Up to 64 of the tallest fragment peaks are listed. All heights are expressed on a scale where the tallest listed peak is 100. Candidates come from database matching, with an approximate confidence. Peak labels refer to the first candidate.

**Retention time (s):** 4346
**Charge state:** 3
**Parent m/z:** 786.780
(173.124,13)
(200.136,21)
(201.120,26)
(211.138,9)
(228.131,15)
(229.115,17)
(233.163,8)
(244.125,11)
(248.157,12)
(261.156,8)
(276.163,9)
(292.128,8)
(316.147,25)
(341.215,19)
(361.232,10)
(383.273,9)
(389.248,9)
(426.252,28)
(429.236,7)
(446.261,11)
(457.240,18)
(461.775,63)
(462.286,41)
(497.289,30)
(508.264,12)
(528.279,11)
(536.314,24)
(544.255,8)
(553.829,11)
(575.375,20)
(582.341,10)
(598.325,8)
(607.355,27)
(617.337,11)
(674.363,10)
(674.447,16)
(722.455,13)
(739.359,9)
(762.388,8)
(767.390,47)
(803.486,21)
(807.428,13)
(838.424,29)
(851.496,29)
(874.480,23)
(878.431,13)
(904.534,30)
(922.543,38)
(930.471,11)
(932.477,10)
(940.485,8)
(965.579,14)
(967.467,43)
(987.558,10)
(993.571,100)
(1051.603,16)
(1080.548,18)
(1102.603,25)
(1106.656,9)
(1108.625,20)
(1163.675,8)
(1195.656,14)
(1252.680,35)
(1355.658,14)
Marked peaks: b9+ (993.571), b8++ (461.775), y4+ (462.286), b8+ (922.543), y12+ (1252.680), y8+ (904.534), b9++ (497.289), b7+ (851.496), b7++ (426.252), y7+ (803.486), y5+ (575.375), y10+ (1108.625), y9+ (1051.603), y6+ (674.447), y11+ (1195.656), a9+ (965.579), b6+ (722.455), b10++ (553.829), b11++ (582.341), b10+ (1106.656), b3+ (383.273), b11+ (1163.675), int(SGF) (292.128)
Candidate: LIRPLEEAALGSGFTEVITITK [confident]
PTMs: none | Chemical formula: C107H180N26O33 | Theoretical neutral mass: 2357.3206 Da | Bond coverage: 14 of 21 | Organism: Pseudomonas phage | Measured neutral mass: 2357.318 Da

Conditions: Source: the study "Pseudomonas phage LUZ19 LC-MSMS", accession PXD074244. Organism: Pseudomonas phage LUZ19. Peptides were produced with trypsin as the protease. Source instrument: impact II.